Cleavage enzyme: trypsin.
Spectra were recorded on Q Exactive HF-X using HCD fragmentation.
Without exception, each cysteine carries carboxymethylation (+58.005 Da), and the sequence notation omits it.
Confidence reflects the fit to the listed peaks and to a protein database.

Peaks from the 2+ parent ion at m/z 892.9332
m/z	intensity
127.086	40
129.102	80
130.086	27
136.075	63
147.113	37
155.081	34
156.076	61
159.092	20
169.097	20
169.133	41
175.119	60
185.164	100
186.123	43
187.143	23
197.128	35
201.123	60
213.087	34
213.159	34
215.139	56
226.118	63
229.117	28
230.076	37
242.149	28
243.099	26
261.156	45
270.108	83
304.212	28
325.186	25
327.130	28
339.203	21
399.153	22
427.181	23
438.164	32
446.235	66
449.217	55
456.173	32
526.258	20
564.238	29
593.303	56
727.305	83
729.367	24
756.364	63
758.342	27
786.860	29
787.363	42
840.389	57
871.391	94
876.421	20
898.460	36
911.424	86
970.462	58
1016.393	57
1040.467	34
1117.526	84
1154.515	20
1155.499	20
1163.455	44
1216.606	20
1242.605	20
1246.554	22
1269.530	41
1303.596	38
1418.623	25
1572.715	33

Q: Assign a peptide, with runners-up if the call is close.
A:
1. LVGPDGEFVDYFGQNK	99%

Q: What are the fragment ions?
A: {"129.102": "y1-H2O", "130.086": "y1-NH3", "136.075": "immonium Y", "147.113": "y1", "185.164": "a2", "213.159": "b2", "261.156": "y2", "270.108": "internal GPD", "327.130": "internal GPDG", "399.153": "internal PDGE", "446.235": "y4", "593.303": "y5", "756.364": "y6", "758.342": "y13++", "786.860": "y14++", "787.363": "y14++ isotope", "871.391": "y7", "970.462": "y8", "1117.526": "y9", "1303.596": "y11", "1418.623": "y12"}

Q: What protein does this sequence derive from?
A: Synthesis of cytochrome C oxidase 1 (SCO1, A0A8J8Y5X2, Callithrix jacchus), residues 309 to 324.

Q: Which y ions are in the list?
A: y1, y2, y4, y5, y6, y7, y8, y9, y11, y12, y13 and y14.